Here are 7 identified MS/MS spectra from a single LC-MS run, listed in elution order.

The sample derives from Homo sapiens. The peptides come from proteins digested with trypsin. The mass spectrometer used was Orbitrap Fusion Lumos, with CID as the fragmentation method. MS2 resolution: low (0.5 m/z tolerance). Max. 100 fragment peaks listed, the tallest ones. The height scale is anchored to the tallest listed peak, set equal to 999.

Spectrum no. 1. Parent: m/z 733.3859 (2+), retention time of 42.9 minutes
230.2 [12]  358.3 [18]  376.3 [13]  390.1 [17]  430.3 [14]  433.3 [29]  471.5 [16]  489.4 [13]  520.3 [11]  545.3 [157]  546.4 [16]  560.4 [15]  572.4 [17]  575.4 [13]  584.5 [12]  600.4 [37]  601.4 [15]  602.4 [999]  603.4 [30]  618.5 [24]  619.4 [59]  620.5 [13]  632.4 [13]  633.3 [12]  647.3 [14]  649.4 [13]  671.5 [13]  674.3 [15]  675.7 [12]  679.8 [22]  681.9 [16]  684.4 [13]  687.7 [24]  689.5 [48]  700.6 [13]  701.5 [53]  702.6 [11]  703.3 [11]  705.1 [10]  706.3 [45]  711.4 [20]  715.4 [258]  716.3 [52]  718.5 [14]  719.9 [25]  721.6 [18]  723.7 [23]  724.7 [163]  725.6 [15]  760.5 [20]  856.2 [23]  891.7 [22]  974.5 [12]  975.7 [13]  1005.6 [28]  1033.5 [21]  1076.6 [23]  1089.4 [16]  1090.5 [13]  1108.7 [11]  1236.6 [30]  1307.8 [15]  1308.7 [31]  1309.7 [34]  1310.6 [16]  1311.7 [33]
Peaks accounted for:
689.5,y(4)-NH3
706.3,y(4)
724.7,precursor-H2O++
891.7,y(6)
1033.5,b(7)
1076.6,y(8)
Match: (+229.16)-C(+57.02)ANGQC(+57.02)IGK(+229.16) [good, 90%]

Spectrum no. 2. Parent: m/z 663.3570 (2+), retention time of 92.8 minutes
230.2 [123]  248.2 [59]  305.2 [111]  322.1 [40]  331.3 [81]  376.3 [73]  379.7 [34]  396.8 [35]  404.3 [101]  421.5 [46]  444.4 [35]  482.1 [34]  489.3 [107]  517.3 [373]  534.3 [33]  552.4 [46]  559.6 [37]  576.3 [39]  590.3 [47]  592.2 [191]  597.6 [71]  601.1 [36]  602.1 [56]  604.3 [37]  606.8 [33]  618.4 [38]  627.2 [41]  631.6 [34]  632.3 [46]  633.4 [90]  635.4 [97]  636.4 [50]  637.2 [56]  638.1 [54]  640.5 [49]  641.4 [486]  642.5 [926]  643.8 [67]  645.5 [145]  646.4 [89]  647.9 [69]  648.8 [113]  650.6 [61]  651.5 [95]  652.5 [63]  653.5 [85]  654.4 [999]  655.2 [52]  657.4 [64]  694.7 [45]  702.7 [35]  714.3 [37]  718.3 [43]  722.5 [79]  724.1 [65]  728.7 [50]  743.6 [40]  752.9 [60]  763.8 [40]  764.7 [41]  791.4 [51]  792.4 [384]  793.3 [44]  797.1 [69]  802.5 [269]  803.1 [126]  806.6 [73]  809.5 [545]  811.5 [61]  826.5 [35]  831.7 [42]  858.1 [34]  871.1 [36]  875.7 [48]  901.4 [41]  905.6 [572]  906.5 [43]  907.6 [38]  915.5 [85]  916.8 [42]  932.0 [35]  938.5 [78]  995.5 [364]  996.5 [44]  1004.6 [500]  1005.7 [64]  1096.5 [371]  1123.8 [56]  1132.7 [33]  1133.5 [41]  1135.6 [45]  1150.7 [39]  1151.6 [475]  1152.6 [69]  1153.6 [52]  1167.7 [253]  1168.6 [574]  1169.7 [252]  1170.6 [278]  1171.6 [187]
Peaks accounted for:
305.2,y(2)-NH3
331.3,b(1)
404.3,y(3)-NH3
489.3,a(3)
517.3,b(3)
534.3,y(4)
604.3,b(4)
654.4,precursor-H2O++
722.5,y(6)
792.4,b(6)
793.3,b(6) isotope
809.5,y(7)
905.6,b(7)
906.5,b(7) isotope
938.5,y(8)
995.5,y(9)
996.5,y(9) isotope
1004.6,b(8)
1005.7,b(8) isotope
1133.5,b(9)-H2O
1151.6,b(9)
1152.6,b(9) isotope
Match: (+229.16)-TGESGMIVFR [firm, 99%]

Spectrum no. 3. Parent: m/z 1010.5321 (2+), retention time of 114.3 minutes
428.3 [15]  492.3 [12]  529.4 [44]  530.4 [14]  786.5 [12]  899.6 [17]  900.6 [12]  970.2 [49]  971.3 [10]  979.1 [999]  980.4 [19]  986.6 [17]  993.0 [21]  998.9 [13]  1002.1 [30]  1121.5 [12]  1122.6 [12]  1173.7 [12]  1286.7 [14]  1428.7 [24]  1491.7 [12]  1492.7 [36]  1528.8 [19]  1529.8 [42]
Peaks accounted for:
492.3,y(4)
529.4,b(3)
530.4,b(3) isotope
786.5,b(5)
986.6,b(7)
Match: (+229.16)-LADEQLSSVIQDM(+15.99)AVR [good, 90%]

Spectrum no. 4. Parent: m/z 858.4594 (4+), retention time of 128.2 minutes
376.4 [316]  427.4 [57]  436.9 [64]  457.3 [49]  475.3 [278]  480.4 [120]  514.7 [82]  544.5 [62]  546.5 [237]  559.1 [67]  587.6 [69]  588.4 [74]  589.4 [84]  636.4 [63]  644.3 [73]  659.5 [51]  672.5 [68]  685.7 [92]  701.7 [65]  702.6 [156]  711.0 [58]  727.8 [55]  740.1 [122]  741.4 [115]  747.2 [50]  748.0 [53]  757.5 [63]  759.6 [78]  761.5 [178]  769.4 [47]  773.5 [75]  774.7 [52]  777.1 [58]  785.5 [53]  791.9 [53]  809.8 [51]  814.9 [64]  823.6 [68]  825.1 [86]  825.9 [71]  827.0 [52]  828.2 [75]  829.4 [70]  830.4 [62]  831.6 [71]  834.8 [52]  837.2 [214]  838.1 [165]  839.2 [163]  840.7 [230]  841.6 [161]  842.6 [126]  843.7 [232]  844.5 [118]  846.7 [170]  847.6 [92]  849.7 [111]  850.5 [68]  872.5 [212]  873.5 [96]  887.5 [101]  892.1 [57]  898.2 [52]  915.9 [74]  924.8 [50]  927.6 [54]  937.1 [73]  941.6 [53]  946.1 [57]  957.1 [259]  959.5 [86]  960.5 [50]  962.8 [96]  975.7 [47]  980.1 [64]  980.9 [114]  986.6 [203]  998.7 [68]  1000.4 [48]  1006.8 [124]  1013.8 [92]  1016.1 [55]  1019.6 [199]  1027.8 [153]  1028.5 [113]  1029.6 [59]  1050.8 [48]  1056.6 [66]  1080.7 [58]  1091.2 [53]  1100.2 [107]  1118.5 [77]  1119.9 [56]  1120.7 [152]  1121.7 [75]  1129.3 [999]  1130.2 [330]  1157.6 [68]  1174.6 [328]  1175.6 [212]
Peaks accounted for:
376.4,y(1)
475.3,y(2)
544.5,b(3)
546.5,y(3)
659.5,y(4)
672.5,b(4)
741.4,b(5)-H2O
759.6,b(5)
773.5,y(5)
872.5,b(6)
873.5,b(6) isotope
959.5,b(7)
960.5,b(7) isotope
986.6,y(7)-NH3
1028.5,b(8)-H2O
1129.3,y(19)++
1174.6,b(9)
1175.6,b(9) isotope
Match: (+229.16)-NISQSISSQPMESNPSIVLADETNLAVK(+229.16) [firm, 99%]

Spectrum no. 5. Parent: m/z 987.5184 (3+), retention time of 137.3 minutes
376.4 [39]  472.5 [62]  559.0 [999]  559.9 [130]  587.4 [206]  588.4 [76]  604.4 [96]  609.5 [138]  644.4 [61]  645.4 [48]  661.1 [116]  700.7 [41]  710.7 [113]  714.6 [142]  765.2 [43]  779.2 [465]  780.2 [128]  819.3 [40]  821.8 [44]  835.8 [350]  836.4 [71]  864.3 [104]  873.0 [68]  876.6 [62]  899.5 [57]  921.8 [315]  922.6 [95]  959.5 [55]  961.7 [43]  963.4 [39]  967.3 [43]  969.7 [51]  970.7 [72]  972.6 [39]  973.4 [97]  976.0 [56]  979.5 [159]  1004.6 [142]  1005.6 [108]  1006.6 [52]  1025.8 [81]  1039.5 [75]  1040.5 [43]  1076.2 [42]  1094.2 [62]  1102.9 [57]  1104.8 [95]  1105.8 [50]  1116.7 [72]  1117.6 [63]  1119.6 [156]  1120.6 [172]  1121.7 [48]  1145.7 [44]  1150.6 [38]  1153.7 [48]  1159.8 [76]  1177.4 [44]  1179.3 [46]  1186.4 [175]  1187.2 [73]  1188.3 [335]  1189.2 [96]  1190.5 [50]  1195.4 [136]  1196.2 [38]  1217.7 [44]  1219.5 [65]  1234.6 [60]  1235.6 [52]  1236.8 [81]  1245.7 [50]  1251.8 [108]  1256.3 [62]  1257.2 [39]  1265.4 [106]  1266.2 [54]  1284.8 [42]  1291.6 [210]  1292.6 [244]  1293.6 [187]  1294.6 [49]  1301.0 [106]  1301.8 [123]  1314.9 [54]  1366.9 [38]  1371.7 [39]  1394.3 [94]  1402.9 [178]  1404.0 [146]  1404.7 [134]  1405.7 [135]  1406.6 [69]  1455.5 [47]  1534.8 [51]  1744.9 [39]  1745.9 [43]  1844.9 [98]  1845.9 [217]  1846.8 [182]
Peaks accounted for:
472.5,b(2)
559.0,b(6)++
587.4,b(3)
588.4,b(3) isotope
609.5,b(7)++
644.4,y(5)
714.6,b(9)++
779.2,b(10)++
835.8,b(11)++
864.3,b(12)++
921.8,b(13)++
979.5,b(14)++
1004.6,y(8)
1005.6,y(8) isotope
1116.7,b(6)
1117.6,b(6) isotope
1119.6,y(9)
1217.7,b(7)
1234.6,y(10)
1235.6,y(10) isotope
1291.6,y(11)
1314.9,b(8)
1404.7,y(12)
1405.7,y(12) isotope
1844.9,y(16)
Match: (+229.16)-LEDK(+229.16)GDTPLELGDDC(+57.02)SLALVWR [firm, 99%]

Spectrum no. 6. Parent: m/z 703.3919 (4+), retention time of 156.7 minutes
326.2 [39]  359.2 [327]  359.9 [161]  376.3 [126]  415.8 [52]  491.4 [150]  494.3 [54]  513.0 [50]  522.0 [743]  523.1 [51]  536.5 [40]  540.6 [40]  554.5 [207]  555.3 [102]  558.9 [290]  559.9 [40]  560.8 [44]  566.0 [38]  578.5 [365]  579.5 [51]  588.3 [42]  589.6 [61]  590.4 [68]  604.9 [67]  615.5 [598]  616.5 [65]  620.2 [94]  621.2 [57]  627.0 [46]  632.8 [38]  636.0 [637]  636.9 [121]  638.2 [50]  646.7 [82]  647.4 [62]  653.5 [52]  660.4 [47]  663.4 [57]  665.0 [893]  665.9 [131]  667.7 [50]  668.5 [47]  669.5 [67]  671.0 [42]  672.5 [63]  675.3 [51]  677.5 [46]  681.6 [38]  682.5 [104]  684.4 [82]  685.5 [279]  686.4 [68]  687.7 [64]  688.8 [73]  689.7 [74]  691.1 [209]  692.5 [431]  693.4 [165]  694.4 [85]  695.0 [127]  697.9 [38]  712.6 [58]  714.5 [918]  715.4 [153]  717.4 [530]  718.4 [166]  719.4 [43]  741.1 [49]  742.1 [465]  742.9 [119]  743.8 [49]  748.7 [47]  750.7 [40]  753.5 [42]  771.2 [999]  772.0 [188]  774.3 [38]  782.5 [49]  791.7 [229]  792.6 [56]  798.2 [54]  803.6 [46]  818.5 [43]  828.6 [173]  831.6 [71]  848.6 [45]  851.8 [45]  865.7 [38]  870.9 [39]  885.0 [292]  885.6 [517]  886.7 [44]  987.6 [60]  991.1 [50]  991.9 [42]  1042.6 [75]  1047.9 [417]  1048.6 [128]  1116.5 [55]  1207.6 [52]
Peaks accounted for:
359.2,y(4)++ or y(1)-NH3
376.3,y(1)
491.4,y(2)
522.0,y(7)++
558.9,b(8)++
578.5,y(8)++
615.5,b(9)++
620.2,y(3)
636.0,y(9)++
665.0,b(10)++
692.5,y(10)++
714.5,b(11)++
717.4,y(4)
742.1,y(11)++
771.2,b(12)++
791.7,y(12)++
828.6,b(13)++
831.6,b(5)
885.0,b(14)++
987.6,b(7)
1042.6,y(7)
1047.9,b(17)++
1116.5,b(8)
Match: (+229.16)-MVEEIGVELVVLDLPDLPEDK(+229.16) [firm, 99%]

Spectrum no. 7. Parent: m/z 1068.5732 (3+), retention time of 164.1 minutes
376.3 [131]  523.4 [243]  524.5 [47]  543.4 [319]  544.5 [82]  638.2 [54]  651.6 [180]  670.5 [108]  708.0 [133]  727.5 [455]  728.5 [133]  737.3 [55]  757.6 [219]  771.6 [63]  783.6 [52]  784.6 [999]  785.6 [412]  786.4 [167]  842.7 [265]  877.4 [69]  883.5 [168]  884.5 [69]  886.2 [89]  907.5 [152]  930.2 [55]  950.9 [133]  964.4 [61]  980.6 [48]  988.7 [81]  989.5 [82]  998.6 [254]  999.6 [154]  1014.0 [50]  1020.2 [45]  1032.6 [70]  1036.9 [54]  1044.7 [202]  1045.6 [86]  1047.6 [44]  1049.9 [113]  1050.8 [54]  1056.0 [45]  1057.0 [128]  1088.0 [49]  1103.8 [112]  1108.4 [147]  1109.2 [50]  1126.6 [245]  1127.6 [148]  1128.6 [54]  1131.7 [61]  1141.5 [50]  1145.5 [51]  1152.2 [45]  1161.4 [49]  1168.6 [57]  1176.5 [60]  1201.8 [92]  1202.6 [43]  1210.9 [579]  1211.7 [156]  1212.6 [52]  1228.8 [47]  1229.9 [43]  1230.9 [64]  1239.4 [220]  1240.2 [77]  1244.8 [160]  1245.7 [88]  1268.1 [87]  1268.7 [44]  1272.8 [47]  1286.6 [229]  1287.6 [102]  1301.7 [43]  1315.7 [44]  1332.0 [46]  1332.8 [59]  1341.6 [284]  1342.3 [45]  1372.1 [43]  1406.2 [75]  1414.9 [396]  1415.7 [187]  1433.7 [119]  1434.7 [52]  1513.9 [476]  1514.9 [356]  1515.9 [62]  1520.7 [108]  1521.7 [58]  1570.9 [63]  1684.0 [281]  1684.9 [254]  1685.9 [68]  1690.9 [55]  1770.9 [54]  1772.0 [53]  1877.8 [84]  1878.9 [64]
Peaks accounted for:
376.3,y(1)
523.4,y(2)
524.5,y(2) isotope
543.4,b(3)
544.5,b(3) isotope
651.6,b(10)++
670.5,y(3)
708.0,b(11)++
727.5,y(4)
728.5,y(4) isotope
757.6,b(12)++
771.6,b(5)
784.6,y(5)
785.6,y(5) isotope
842.7,b(14)++
883.5,y(6)
884.5,y(6) isotope
886.2,b(15)++
998.6,y(7)
999.6,y(7) isotope
1044.7,b(7)
1045.6,b(7) isotope
1103.8,b(19)++
1126.6,y(9)
1127.6,y(9) isotope
1131.7,b(8)
1152.2,b(20)-H2O++
1201.8,b(21)-H2O++
1210.9,b(21)++
1239.4,b(22)++
1244.8,b(9)
1245.7,b(9) isotope
1268.1,b(23)++
1268.7,y(10)-H2O
1286.6,y(10)
1287.6,y(10) isotope
1301.7,b(10)
1341.6,b(24)++
1414.9,b(25)++ or b(11)
1433.7,y(11)
1434.7,y(11) isotope
1513.9,b(12)
1514.9,b(12) isotope
1520.7,y(12)
1521.7,y(12) isotope
1570.9,b(13)
1684.0,b(14)
1684.9,b(14) isotope
1690.9,y(14)
1770.9,b(15)
1772.0,b(15) isotope
Match: (+229.16)-ISIPMC(+57.02)LSLGLVGLSFC(+57.02)GADVGGFFK(+229.16) [firm, 99%]